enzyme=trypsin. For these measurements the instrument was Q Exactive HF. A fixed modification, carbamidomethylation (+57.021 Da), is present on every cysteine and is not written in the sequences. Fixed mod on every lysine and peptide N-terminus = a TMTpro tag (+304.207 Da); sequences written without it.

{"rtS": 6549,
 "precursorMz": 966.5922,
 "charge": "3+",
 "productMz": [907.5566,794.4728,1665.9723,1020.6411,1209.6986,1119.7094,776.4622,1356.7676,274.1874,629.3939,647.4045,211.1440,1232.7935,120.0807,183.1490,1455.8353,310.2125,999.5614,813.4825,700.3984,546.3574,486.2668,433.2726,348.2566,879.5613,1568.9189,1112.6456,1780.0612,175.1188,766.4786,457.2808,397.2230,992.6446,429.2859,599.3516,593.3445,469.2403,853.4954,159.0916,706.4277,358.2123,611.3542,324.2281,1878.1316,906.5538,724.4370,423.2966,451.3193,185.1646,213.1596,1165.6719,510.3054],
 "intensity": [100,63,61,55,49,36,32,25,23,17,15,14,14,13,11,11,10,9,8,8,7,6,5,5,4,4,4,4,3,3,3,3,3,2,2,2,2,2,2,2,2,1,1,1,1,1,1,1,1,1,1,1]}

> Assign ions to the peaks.
175.1188 -> y1 +R, 274.1874 -> y2 +V, 486.2668 -> y4 +PD, 599.3516 -> y5 +L, 700.3984 -> y6 +T, 813.4825 -> y7 +I, 999.5614 -> y8 +W, 1112.6456 -> y9 +L, 1209.6986 -> y10 +P, 1356.7676 -> y11 +F, 1455.8353 -> y12 +V, 1568.9189 -> y13 +I, 1665.9723 -> y14 +P, 1878.1316 -> y16 +VL, 433.2726 -> b1 +Q, 546.3574 -> b2 +I, 647.4045 -> b3 +T, 794.4728 -> b4 +F, 907.5566 -> b5 +L, 1020.6411 -> b6 +I, 1119.7094 -> b7 +V, 1232.7935 -> b8 +L, 469.2403 -> y4-NH3, 629.3939 -> b3-H2O, 776.4622 -> b4-H2O, 766.4786 -> a4, 879.5613 -> a5, 992.6446 -> a6, 183.1490 -> internal LP-CO, 185.1646 -> internal IV-CO, 211.1440 -> internal LP, 213.1596 -> internal IV, 310.2125 -> internal VLP, 324.2281 -> internal LPI, 358.2123 -> internal FPL, 397.2230 -> internal PLW, 423.2966 -> internal IVLP, 457.2808 -> internal PIVF, 510.3054 -> internal PLWI, 611.3542 -> internal PLWIT, 724.4370 -> internal PLWITL, 120.0807 -> imm. F, 159.0916 -> imm. W

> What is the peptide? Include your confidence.
QITFLIVLPIVFPLWITLPDVR (confidence 99%)

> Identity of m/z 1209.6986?
That peak, m/z 1209.6986, is y10: the last 10 residues (PLWITLPDVR), charge 1+.

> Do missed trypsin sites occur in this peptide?
None present.

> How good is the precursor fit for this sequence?
Theory gives m/z 966.5912; the error is then +1.0 ppm.